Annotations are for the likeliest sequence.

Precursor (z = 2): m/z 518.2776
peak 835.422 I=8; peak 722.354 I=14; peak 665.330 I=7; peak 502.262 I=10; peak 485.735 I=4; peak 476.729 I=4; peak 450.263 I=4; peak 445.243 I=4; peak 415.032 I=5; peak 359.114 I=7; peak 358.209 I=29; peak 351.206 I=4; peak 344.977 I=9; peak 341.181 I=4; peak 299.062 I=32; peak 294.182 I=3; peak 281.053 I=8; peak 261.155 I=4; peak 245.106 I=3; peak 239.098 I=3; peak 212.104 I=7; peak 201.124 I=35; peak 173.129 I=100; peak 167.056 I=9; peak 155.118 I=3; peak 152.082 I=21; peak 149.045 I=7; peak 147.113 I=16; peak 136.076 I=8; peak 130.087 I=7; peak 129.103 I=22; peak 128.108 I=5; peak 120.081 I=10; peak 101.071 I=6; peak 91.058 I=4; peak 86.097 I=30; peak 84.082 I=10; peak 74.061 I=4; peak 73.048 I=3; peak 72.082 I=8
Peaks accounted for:
- y1+, 147.113
- y2+, 261.155
- y3+, 358.209
- y4+, 445.243
- y5+, 502.262
- y6+, 665.330
- y7+, 722.354
- y8+, 835.422
- b2+, 201.124
- y1-H2O+, 129.103
- y1-NH3+, 130.087
- y3-NH3+, 341.181
- a1+, 74.061
- a2+, 173.129
- PN internal, 212.104
- imm. V, 72.082
- imm. K-NH3, 84.082
- imm. L/I, 86.097
- imm. Y, 136.076
Sequences that fit:
- TVIGYGSPNK (99%)
Elemental formula: C46H74N12O15 | Precursor mass error: +1.0 ppm | Intensity explained: 68% | Cleavages seen: 8 of 9 | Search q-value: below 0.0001 | Measured neutral mass: 1034.541 Da

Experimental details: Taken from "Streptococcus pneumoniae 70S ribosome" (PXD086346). The sample was taken from Streptococcus pneumoniae TIGR4. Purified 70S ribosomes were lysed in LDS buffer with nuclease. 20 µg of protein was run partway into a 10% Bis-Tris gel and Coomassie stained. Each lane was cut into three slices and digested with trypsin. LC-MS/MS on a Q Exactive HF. Conditions of this sample: strain: TIGR4; material: purified 70S ribosome; extract: in-gel trypsin digest, three gel slices. The enzyme used for digestion was trypsin. Recorded on Q Exactive HF.